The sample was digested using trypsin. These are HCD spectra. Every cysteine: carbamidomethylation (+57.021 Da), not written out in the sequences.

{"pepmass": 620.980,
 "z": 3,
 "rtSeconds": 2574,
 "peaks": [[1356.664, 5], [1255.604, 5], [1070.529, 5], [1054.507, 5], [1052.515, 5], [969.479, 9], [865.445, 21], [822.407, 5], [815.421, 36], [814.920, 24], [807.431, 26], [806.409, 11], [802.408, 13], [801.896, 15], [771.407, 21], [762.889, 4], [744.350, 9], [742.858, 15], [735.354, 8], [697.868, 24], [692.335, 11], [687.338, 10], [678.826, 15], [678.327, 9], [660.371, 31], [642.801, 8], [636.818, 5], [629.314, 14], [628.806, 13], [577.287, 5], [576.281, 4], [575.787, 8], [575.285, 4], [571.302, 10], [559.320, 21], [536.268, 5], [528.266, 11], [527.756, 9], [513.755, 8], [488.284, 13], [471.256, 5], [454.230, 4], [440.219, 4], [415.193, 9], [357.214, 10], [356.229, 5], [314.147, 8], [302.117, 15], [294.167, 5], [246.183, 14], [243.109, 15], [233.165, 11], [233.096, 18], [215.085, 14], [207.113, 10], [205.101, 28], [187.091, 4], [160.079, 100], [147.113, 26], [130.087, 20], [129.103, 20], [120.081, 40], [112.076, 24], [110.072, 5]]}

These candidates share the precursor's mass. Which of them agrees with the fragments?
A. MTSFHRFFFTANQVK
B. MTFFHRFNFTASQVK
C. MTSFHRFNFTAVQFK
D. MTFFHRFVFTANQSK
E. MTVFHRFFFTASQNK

(A)
Matched b and y ions: 15 for A, 6 for B, 6 for C, 4 for D and 4 for E.

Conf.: confident
Identified fragments: {"y(1)": 147.113, "y(2)": 246.183, "y(4)": 488.284, "y(5)": 559.320, "y(6)": 660.371, "y(7)": 807.431, "y(11)^2": 697.868, "y(12)^2": 771.407, "y(13)^2": 814.920, "y(14)^2": 865.445, "b(2)": 233.096, "b(8)": 1054.507, "b(8)^2": 527.756, "b(11)^2": 687.338, "b(12)^2": 744.350, "y(1)-H2O": 129.103, "y(1)-NH3": 130.087, "y(3)-H2O": 356.229, "y(3)-NH3": 357.214, "y(4)-NH3": 471.256, "y(12)-NH3^2": 762.889, "y(13)-NH3^2": 806.409, "b(2)-H2O": 215.085, "b(3)-H2O": 302.117, "b(10)-H2O^2": 642.801, "b(11)-H2O^2": 678.327, "b(11)-NH3^2": 678.826, "b(12)-H2O^2": 735.354, "a(2)": 205.101, "internal-NQ": 243.109, "internal-HR": 294.167, "internal-ANQ": 314.147, "internal-TANQ": 415.193, "internal-SFHR": 528.266, "Imm-H": 110.072, "Imm-F": 120.081, "y(13)^2 iso1": 815.421}